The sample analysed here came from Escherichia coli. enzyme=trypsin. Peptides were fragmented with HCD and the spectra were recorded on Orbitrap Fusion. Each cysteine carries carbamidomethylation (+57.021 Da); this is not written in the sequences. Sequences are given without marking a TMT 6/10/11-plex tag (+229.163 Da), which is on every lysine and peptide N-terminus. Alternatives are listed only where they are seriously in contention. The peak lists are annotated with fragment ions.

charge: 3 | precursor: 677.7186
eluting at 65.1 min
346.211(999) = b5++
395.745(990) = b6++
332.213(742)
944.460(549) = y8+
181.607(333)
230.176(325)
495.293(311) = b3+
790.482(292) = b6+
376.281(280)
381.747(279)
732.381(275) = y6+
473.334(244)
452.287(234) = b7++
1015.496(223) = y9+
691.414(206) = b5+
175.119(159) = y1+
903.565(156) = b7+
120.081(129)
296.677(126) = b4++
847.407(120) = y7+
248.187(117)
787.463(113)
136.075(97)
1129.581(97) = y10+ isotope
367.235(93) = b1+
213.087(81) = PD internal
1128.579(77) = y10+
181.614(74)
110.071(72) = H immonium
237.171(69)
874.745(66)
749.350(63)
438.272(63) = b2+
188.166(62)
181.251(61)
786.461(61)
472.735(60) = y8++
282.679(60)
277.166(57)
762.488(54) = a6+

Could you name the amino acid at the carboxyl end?
Arginine (R)

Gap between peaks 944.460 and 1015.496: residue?
The step is 71.036; alanine (A) has residue mass 71.037 and matches it.

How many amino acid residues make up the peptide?
It has 17 residues.

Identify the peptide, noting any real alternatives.
HAGPVVLIAPDMQNALR
Conf.: almost certain

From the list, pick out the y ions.
y1, y6, y7, y8, y9 and y10.

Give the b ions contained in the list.
b1, b2, b3, b4, b5, b6 and b7.

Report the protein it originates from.
Transcription-repair-coupling factor (mfd, P30958), residues 38 to 54.